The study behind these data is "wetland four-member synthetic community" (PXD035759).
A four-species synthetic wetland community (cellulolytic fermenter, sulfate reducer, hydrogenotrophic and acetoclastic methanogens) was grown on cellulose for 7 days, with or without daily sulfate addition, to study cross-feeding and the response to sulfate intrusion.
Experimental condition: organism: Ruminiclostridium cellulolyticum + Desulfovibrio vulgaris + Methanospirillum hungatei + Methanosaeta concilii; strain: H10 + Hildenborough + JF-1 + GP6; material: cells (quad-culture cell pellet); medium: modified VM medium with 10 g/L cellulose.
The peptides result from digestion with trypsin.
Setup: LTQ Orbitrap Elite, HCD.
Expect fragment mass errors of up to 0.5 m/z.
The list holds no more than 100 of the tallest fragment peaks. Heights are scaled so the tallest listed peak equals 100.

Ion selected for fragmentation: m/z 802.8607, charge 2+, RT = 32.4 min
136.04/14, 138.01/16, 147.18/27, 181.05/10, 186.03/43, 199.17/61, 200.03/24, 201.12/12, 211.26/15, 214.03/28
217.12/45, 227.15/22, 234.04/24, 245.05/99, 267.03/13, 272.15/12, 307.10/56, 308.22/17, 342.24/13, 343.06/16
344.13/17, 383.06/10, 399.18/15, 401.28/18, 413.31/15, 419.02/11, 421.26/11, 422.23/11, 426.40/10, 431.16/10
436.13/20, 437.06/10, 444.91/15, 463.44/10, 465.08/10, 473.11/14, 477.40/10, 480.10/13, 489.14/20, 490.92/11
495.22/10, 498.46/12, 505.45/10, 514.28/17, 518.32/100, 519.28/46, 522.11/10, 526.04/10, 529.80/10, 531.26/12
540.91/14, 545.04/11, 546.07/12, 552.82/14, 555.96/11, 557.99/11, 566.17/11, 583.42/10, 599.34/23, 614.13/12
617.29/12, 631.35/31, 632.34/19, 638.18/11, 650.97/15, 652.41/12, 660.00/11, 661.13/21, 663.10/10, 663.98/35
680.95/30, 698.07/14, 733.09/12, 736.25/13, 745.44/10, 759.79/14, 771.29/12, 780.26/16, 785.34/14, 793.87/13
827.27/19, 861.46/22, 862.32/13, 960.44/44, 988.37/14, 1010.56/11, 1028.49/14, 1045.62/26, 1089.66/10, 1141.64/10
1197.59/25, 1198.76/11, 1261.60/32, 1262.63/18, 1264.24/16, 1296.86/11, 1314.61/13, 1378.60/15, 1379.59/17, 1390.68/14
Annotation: [(147.18, "y1 +K"), (861.46, "y6"), (960.44, "y7 +V"), (1089.66, "y8 +E"), (1261.60, "y10 +GD"), (631.35, "y10²⁺"), (680.95, "y11²⁺ +V"), (745.44, "y12²⁺ +E"), (245.05, "b2 +DE"), (344.13, "b3 +V"), (401.28, "b4 +G"), (227.15, "b2-H2O"), (217.12, "a2"), (793.87, "p-H2O²⁺"), (136.04, "imm Y"), (862.32, "y6 13C"), (1262.63, "y10 13C")]
Peptide call: DEVGDEVYEM[Oxidation]FKK (prob. 99%)
Mods: oxidation on M10; Chemical formula: C70H105N15O26S; Monoisotopic mass: 1603.7076 Da; Precursor error: -0.5 ppm; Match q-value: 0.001; Protein: Lysine--tRNA ligase (lysS, B8I5W4); Residues: 98-110; Organism: Ruminiclostridium cellulolyticum